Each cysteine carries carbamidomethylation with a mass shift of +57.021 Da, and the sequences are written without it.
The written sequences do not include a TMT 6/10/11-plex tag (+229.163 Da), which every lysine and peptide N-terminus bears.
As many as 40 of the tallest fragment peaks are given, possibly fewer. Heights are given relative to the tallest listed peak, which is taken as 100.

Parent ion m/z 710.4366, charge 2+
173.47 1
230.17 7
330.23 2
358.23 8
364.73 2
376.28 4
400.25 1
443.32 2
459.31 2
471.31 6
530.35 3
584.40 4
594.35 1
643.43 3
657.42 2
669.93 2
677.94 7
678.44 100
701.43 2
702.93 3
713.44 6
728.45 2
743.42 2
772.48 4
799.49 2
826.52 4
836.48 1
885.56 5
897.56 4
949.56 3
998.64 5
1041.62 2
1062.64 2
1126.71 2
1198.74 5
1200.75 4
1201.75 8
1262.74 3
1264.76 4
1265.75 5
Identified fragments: cleaved tag 230.17, a1 330.23, b1 358.23, y1 376.28, a2 443.32, y2-64 459.31, b2 471.31, y3-64 530.35, b3 584.40, y3 594.35, y4-64 643.43, precursor-64(2+) 678.44, precursor-18(2+) 701.43, b4 713.44, y5-64 772.48, b5 826.52, y5 836.48, y6-64 885.56, b6 897.56, y6 949.56, y7-64 998.64, y7 1062.64
Candidate: QIIELAM(ox)K
Estimated confidence: 99%
Other contenders: none
PTMs: oxidation on M7 | Explained intensity: 76% | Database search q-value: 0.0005 | Measured neutral mass: 1418.859 Da | Residues the ladder does not order: none

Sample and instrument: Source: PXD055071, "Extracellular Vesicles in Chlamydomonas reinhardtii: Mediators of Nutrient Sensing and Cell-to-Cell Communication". Sample from Chlamydomonas reinhardtii. Sample details: material: extracellular vesicles from culture medium. The peptides come from proteins digested with trypsin. Instrument used: Orbitrap Fusion. Fragmentation used: HCD.